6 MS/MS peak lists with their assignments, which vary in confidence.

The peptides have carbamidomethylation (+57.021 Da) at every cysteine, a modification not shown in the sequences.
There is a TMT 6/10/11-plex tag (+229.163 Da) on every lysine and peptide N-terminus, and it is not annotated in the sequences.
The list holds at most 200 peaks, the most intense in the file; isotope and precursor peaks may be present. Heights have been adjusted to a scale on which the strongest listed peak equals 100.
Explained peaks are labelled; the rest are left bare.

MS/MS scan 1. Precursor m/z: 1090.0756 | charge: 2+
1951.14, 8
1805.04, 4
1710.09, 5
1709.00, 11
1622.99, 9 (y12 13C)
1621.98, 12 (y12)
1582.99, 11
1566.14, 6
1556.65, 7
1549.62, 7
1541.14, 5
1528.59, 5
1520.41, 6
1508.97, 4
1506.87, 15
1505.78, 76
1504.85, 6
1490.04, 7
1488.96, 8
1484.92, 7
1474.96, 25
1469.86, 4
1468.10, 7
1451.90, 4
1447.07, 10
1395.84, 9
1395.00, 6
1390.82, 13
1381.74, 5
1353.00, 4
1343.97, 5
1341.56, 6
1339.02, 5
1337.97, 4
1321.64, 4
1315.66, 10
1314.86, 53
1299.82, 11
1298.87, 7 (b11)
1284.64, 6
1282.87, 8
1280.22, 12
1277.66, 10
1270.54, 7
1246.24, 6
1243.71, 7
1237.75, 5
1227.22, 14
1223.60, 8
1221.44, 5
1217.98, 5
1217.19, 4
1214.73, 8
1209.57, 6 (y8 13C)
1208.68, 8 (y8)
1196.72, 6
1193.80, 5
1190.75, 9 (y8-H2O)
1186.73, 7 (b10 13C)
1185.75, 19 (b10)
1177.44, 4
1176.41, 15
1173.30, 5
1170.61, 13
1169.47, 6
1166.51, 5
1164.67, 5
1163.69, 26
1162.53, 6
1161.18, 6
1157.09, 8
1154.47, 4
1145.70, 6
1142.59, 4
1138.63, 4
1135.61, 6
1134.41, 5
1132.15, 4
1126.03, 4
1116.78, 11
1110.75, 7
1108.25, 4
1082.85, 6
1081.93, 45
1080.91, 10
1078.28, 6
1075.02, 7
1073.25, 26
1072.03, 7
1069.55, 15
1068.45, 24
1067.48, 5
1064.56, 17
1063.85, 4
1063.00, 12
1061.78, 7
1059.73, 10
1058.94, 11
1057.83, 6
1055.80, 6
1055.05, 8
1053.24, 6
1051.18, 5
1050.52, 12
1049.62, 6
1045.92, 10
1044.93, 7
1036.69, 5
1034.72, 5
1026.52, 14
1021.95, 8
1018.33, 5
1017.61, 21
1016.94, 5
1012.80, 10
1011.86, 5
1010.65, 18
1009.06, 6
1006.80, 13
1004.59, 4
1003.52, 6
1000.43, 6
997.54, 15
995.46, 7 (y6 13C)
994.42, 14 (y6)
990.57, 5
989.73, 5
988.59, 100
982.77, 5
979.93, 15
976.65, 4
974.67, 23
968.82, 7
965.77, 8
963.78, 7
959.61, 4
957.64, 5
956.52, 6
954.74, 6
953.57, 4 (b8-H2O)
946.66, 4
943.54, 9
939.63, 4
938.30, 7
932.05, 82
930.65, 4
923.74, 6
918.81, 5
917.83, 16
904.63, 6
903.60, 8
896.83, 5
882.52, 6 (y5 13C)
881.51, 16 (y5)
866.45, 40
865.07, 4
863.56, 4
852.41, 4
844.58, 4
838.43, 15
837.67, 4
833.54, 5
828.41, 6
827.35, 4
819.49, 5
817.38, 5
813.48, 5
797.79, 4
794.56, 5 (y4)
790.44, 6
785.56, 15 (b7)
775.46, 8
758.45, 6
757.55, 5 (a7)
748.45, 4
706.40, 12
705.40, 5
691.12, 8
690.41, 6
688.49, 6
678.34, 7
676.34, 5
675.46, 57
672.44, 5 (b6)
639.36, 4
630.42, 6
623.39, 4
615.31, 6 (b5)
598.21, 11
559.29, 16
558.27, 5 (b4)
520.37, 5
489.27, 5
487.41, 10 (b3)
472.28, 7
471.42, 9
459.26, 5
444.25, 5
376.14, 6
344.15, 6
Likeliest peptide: TGVAGGLWDVLSCEEK
Posterior probability: 90%
PTMs: only the fixed ones
Monoisotopic mass: 2178.1397 Da
Protein match: Macrophage mannose receptor 1 (Mrc1, D3ZD31)

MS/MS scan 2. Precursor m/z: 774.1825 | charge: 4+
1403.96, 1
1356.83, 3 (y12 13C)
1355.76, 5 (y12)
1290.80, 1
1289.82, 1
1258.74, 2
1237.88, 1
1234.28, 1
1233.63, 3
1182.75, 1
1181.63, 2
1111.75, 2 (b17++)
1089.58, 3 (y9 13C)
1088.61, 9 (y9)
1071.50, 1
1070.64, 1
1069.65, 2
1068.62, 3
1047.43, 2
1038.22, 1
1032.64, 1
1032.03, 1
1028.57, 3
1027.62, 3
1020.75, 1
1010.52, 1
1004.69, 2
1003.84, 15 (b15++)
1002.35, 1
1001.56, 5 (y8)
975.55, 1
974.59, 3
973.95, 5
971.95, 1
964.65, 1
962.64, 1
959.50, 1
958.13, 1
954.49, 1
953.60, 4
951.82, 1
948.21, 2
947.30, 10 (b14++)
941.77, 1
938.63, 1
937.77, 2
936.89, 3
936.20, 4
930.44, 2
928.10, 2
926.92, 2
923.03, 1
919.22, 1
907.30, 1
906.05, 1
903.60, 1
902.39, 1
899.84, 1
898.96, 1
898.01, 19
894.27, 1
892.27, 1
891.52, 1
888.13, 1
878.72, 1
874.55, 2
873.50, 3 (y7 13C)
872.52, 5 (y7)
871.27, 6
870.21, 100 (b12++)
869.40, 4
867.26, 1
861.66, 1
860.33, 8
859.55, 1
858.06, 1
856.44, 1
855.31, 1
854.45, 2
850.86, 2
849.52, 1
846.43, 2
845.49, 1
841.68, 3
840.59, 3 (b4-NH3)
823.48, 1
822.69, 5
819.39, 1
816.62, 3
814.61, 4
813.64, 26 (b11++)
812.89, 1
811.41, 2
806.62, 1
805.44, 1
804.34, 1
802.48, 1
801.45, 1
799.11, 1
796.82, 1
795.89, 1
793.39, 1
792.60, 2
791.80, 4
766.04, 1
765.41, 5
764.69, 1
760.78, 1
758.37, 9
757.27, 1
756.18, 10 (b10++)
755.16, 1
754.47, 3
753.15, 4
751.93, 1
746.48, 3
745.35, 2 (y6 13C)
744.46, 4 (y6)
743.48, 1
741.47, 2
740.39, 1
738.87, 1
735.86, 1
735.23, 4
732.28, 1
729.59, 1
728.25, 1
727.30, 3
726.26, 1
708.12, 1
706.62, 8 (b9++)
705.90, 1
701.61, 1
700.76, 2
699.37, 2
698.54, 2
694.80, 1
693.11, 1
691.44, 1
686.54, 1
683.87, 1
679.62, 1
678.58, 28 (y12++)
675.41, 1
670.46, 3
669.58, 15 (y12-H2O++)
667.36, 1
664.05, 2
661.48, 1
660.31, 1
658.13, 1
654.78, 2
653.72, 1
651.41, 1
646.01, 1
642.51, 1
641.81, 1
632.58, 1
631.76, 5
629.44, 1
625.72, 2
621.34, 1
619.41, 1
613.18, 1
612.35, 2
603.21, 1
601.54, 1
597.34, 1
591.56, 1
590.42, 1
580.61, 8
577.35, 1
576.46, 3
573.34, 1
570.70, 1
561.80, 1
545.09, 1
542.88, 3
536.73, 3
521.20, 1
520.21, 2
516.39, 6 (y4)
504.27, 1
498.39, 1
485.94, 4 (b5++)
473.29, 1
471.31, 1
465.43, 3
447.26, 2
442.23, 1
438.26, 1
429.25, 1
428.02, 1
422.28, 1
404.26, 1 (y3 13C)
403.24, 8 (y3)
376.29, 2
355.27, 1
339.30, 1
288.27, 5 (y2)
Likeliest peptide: KGVNLPNTEVDLPGLSEQDLLDLR
Posterior probability: 99%
PTMs: only the fixed ones
Monoisotopic mass: 3092.7123 Da
Protein match: Pyruvate kinase PKLR (Pklr, P12928)

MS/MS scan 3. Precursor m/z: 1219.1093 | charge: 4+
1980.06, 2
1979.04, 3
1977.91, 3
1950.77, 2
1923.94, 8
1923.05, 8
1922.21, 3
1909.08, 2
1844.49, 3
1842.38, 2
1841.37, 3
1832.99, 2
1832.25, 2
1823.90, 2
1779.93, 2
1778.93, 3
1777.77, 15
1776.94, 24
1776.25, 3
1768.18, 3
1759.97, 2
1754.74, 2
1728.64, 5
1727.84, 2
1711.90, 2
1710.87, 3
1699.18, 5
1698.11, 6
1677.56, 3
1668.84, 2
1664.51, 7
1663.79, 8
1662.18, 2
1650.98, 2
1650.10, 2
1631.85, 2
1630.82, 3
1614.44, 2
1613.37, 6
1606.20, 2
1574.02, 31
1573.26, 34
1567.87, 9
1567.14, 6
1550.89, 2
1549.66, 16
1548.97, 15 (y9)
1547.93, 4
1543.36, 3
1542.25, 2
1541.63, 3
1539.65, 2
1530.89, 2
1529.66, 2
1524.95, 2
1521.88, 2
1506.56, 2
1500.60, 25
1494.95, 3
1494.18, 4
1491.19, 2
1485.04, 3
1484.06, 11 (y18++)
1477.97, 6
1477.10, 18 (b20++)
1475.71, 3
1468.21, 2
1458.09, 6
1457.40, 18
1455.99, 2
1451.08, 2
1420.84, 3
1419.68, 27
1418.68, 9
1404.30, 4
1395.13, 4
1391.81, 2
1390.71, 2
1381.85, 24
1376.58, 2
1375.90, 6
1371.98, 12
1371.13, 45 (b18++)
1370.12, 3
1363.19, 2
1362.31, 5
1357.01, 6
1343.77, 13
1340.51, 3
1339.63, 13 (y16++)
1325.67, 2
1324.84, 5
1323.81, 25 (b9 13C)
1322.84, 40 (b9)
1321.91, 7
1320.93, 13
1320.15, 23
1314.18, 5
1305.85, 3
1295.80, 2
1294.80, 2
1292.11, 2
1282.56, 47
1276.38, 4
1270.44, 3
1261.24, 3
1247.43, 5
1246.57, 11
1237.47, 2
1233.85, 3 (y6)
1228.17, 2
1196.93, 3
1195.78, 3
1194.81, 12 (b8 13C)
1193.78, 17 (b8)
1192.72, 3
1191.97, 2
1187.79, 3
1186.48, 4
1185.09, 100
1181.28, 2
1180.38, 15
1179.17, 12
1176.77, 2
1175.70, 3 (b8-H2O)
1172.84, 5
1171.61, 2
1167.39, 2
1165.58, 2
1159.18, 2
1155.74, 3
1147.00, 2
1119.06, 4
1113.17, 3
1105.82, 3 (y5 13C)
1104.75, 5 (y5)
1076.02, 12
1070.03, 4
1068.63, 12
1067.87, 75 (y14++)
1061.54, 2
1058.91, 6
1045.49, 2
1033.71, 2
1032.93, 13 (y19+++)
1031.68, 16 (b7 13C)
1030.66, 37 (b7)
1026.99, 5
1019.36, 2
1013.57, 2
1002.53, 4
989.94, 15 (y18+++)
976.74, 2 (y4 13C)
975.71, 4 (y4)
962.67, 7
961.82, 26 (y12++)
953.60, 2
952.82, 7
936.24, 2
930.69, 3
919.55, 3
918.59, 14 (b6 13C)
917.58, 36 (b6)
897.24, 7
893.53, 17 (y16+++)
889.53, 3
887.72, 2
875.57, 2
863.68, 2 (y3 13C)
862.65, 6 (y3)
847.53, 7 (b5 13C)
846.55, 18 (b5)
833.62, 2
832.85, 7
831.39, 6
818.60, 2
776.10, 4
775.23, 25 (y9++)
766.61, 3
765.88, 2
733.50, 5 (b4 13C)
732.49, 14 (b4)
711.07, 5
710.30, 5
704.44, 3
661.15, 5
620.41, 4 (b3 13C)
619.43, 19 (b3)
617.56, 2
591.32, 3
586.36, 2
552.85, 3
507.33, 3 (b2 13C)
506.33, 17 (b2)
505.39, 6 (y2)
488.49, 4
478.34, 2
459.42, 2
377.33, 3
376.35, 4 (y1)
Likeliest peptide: FEIINAIYEPTEEECEWKPDEEDEVSEELKEK
Posterior probability: 99%
PTMs: only the fixed ones
Monoisotopic mass: 4872.4238 Da

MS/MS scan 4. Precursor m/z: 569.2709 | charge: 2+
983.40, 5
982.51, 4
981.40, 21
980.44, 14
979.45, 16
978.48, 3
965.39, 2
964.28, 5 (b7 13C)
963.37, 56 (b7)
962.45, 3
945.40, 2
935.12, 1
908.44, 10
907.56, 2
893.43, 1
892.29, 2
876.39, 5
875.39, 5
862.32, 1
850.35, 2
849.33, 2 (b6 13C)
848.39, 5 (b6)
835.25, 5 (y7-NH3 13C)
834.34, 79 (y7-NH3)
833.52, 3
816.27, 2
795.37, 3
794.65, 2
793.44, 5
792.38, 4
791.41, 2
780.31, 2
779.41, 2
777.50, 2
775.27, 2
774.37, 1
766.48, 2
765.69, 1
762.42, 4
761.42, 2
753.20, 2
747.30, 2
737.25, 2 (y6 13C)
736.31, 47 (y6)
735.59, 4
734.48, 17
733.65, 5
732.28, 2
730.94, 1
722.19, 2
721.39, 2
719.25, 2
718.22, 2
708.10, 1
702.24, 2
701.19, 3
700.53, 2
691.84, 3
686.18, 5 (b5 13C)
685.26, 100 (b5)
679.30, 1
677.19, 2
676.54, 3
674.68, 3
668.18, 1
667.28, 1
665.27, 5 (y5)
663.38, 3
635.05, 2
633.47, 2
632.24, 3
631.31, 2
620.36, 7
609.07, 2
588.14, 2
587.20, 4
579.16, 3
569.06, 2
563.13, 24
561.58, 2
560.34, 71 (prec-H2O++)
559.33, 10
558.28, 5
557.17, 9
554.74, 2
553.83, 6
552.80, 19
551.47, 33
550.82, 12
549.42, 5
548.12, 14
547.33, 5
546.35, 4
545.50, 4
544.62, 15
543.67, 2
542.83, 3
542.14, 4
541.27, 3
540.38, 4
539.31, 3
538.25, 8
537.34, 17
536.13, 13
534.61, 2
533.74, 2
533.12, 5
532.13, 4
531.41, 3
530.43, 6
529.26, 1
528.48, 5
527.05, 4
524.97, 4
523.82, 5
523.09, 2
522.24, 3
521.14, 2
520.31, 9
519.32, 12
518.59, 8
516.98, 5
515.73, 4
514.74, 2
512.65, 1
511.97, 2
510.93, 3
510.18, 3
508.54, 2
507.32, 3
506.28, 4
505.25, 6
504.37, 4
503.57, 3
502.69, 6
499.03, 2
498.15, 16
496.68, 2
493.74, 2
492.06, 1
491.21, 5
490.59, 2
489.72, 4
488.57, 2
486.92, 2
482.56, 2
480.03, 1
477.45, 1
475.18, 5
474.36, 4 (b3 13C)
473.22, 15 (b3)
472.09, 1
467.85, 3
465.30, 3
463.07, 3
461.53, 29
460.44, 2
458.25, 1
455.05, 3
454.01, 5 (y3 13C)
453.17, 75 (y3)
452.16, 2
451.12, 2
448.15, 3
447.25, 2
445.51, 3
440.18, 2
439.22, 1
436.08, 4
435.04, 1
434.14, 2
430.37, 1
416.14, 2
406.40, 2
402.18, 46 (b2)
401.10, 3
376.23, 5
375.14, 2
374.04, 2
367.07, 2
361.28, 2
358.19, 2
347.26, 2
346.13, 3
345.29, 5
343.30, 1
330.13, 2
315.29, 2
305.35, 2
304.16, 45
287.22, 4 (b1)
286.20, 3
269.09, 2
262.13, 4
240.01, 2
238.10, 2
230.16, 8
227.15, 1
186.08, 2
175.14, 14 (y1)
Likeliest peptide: GDAPDYDR
Posterior probability: 60%

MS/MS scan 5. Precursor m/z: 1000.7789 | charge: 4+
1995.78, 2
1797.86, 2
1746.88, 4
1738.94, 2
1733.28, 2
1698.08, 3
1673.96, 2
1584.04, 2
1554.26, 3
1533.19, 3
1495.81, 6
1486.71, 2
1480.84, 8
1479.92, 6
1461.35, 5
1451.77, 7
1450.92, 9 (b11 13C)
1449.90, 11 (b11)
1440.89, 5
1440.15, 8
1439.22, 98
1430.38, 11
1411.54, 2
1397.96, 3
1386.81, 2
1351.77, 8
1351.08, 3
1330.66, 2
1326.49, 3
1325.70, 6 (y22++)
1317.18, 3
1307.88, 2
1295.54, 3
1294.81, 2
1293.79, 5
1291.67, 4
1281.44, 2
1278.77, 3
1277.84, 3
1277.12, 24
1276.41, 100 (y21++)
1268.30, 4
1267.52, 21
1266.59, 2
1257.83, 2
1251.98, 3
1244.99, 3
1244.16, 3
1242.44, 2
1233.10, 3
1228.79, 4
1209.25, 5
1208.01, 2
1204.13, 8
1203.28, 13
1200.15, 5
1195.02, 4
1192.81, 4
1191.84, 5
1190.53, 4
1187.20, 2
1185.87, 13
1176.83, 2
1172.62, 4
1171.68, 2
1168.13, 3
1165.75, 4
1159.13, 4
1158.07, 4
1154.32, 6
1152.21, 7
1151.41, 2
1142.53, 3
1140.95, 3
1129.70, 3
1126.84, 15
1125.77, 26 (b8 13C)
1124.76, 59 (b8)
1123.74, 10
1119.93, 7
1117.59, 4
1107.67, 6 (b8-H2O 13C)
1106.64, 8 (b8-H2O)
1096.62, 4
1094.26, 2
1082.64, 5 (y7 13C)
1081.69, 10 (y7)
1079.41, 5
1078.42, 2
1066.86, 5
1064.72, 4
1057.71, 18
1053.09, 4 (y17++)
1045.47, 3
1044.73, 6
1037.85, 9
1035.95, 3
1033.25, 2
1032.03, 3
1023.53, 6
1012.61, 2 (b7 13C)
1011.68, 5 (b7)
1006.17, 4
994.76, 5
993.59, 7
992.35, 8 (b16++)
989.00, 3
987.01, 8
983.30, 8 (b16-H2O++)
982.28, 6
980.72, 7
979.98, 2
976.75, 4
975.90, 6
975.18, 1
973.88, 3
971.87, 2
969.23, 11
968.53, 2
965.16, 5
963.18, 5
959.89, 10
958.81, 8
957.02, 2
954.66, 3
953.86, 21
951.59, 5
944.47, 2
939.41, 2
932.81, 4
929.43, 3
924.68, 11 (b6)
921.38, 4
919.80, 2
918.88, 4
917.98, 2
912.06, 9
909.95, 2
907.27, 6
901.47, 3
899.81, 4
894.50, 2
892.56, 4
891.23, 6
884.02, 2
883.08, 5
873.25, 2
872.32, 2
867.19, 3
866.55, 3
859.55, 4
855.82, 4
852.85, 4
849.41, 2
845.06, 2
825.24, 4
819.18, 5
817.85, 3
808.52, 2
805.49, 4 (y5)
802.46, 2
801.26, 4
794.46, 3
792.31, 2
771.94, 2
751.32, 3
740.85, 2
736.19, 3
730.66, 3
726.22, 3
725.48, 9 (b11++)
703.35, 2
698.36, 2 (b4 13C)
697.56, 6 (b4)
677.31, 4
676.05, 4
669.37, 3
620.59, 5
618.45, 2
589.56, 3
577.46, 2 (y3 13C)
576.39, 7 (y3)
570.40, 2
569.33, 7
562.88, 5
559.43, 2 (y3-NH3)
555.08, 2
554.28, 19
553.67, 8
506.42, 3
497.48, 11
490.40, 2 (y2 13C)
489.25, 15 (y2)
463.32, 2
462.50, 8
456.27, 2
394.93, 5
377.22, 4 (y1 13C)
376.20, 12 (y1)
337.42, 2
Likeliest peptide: LLLQQVSLPEVPGEYSM[Oxidation]SVTGEGCVYLQTSLK
Posterior probability: 99%
PTMs: oxidation on M17
Monoisotopic mass: 3999.0990 Da
Protein match: Alpha-2-macroglobulin (A2M, Q7SIH1)

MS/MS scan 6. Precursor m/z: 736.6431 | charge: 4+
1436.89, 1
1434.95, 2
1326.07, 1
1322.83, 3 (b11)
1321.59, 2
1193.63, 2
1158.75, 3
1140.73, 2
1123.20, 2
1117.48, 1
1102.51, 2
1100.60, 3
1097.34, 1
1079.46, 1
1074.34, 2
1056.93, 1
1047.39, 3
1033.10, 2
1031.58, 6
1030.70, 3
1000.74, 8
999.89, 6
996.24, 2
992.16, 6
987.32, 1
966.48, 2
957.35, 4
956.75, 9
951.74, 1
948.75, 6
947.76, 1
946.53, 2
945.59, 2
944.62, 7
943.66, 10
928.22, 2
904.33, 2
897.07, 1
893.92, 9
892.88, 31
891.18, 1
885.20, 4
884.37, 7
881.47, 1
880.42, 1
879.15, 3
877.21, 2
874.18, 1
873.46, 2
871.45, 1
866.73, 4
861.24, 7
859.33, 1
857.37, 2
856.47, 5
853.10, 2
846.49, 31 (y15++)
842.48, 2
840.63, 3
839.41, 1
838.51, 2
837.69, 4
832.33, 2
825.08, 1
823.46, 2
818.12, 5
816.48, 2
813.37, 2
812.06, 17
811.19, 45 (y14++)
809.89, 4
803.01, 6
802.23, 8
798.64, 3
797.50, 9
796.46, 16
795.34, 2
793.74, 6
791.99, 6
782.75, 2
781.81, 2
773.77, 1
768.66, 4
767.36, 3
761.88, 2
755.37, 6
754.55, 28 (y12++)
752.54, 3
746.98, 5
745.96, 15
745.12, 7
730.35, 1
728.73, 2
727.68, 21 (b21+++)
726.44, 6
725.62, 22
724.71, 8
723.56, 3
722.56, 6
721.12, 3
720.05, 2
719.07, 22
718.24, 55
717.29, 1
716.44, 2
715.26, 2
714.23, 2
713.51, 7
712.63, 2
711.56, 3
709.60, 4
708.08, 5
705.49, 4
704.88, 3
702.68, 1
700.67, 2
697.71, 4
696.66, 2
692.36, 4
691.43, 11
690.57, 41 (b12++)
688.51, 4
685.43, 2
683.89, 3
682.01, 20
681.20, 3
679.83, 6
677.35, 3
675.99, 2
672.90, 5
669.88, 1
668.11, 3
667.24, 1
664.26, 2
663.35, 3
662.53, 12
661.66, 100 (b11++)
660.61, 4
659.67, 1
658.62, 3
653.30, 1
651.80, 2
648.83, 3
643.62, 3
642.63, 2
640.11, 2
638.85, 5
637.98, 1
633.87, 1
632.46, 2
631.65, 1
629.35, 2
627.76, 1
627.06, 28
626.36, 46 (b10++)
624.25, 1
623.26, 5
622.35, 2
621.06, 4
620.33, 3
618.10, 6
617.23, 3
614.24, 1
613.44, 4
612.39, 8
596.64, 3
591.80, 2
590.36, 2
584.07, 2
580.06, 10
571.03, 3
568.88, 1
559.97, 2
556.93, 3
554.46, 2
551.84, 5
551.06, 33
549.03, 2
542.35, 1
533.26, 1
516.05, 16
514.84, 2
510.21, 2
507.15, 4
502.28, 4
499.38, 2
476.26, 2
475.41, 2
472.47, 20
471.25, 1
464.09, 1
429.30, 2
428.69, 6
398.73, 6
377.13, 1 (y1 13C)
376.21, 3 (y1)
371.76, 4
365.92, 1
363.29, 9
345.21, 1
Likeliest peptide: RGPVSRSPQGAGGGSSGLRDACVEK
Posterior probability: 75%

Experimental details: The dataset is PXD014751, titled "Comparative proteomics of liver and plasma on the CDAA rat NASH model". The analysed material came from Rattus norvegicus. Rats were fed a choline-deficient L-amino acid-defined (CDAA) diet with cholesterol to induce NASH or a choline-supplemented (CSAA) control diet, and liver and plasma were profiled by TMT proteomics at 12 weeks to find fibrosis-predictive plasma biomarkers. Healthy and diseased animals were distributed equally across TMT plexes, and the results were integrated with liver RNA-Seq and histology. Proteolysis was carried out with trypsin. MS2 spectra: CID, acquired on Orbitrap Fusion Lumos. The fragment scans are low resolution (about ±0.5 m/z).